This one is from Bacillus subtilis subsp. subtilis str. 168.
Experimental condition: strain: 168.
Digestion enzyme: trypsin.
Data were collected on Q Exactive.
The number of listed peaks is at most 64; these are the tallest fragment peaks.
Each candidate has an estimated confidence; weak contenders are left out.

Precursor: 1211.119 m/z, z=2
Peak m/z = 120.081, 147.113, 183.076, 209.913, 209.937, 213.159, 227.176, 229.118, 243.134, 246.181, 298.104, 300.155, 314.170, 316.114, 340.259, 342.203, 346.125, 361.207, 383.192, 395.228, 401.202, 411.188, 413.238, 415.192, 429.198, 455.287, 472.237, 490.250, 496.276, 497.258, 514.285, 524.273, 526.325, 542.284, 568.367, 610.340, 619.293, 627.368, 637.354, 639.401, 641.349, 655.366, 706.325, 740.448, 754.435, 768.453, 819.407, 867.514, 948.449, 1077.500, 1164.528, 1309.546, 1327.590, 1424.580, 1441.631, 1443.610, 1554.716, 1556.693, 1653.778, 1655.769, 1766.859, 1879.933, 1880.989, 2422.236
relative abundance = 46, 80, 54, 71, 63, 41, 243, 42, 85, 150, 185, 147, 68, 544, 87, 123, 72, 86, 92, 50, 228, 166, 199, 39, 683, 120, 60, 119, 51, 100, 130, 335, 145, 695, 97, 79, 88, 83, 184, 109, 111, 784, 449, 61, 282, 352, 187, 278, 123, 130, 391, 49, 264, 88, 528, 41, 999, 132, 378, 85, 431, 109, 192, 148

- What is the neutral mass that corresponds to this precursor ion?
  In daltons, 2420.223, from (m/z − 1.00728) × 2.

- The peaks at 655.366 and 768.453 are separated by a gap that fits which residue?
  Taking the difference yields 113.087, in agreement with leucine or isoleucine (L/I), residue mass 113.084.

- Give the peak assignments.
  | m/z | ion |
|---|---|
| 147.113 | y1 +K |
| 246.181 | y2 +V |
| 361.207 | y3 +D |
| 490.250 | y4 +E |
| 619.293 | y5 +E |
| 706.325 | y6 +S |
| 819.407 | y7 +L |
| 948.449 | y8 +E |
| 1077.500 | y9 +E |
| 1164.528 | y10 +S |
| 1327.590 | y11 +Y |
| 1441.631 | y12 +N |
| 1554.716 | y13 +L |
| 1653.778 | y14 +V |
| 1766.859 | y15 +L |
| 1879.933 | y16 +L |
| 316.114 | b3 +EAD |
| 429.198 | b4 +L |
| 542.284 | b5 +I |
| 655.366 | b6 +L |
| 768.453 | b7 +L |
| 867.514 | b8 +V |
| 472.237 | y4-H2O |
| 183.076 | b2-H2O |
| 298.104 | b3-H2O |
| 411.188 | b4-H2O |
| 524.273 | b5-H2O |
| 637.354 | b6-H2O |
| 401.202 | a4 |
| 514.285 | a5 |
| 627.368 | a6 |
| 213.159 | internal LV |
| 227.176 | internal LI |
| 229.118 | internal DL |
| 243.134 | internal EL |
| 300.155 | internal ADL |
| 340.259 | internal LIL |
| 342.203 | internal DLI |
| 346.125 | internal SEE |
| 413.238 | internal ADLI |
| 455.287 | internal DLIL |

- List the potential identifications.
  EADLILLVLNYSEELSEEDVK
Confidence: 0.99